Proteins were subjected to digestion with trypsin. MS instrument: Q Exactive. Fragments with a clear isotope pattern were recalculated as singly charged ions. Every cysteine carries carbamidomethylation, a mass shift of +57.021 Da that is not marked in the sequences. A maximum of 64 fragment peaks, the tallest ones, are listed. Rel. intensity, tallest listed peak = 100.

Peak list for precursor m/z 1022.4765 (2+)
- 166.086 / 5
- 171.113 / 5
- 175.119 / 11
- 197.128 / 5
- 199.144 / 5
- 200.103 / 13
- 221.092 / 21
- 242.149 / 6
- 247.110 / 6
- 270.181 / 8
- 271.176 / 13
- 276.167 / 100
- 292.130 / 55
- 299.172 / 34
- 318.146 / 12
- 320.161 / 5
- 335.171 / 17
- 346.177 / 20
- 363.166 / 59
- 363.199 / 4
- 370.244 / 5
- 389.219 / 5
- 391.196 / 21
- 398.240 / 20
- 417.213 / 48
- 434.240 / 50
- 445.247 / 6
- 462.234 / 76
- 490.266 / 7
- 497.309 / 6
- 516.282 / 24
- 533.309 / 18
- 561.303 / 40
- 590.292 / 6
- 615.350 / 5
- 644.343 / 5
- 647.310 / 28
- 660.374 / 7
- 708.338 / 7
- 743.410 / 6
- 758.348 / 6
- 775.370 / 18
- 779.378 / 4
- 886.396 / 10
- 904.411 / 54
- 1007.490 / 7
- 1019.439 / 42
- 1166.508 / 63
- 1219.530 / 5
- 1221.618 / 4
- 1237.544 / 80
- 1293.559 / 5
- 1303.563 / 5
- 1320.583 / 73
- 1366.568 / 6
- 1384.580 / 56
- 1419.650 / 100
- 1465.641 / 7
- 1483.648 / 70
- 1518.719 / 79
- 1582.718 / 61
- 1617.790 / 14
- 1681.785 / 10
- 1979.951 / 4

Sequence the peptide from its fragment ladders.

The precursor sits at m/z 1022.4765 with charge 2+, so the neutral mass is 2042.938 Da.

y series, read from the C-terminus, starting from water plus a proton (19.018):
y1 175.119: +156.101 = R
y2 276.167: +101.048 = T
y3 391.196: +115.029 = D
y5 590.292: +199.096 = perhaps A + Q (order unknown)
y6 647.310: +57.018 = G
y7 775.370: +128.060 = Q
y8 904.411: +129.041 = E
y9 1019.439: +115.028 = D
y10 1166.508: +147.069 = F
y11 1237.544: +71.036 = A
y12 1384.580: +147.036 = M(+15.99)
y13 1483.648: +99.068 = V
y15 1681.785: +198.137 = maybe V + V
End of the y ladder to MH+: 362.16 = a gap that this step does not resolve

b-ion ladder, read starting at the N-terminus, from a single proton (1.007):
b2 221.092: +220.085 = perhaps G + Y (order unknown)
b3 292.130: +71.038 = A
b4 363.166: +71.036 = A
b5 462.234: +99.068 = V
b6 561.303: +99.069 = V
b7 660.374: +99.071 = V
b(n) 1582.718: +922.344 = a gap that this step does not resolve

Joining the ladders at b 1582.718 and y 590.292: 128.06 = Q
Joining the ladders at b 1582.718 and y 391.196: 71.04 = A

Together the steps give <220.085>AAVVVM(+15.99)AFDEQGQADTR, with each open stretch written as its mass.

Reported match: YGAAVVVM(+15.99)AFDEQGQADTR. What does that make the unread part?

- YG: calculated 220.085, observed 220.085
Peptide mass: 2042.937 Da (calculated).

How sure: 0.99
Matched peaks:
| m/z | ion |
|---|---|
| 1419.650 | y13-CH4SO |
| 276.167 | y2 |
| 1237.544 | y11 |
| 1518.719 | y14-CH4SO |
| 462.234 | b5 |
| 1320.583 | y12-CH4SO |
| 1483.648 | y13 |
| 1166.508 | y10 |
| 1582.718 | b15 |
| 363.166 | b4 |
| 1384.580 | y12 |
| 292.130 | b3 |
| 904.411 | y8 |
| 434.240 | a5 |
| 417.213 | internal-VVM(+15.99)A |
| 1019.439 | y9 |
| 561.303 | b6 |
| 299.172 | internal-GAAV |
| 647.310 | y6 |
| 391.196 | y3 |
| 221.092 | b2 |
| 346.177 | internal-VVM(+15.99) |
| 775.370 | y7 |
| 533.309 | a6 |
| 335.171 | a4 |
| 1617.790 | y15-CH4SO |
| 200.103 | internal-QA |
| 318.146 | internal-VM(+15.99)A |
| 175.119 | y1 |
| 886.396 | y8-H2O |
| 1681.785 | y15 |
| 270.181 | internal-AVV |
| 1465.641 | y13-H2O |
| 660.374 | b7 |
| 445.247 | internal-VVVM(+15.99) |
| 247.110 | internal-VM(+15.99) |
| 1366.568 | y12-H2O |
| 590.292 | y5 |
| 242.149 | internal-AAV |
| 743.410 | b8-CH4SO |
| 758.348 | y7-NH3 |
| 171.113 | internal-AV |
| 199.144 | internal-VV |
| 1219.530 | y11-H2O |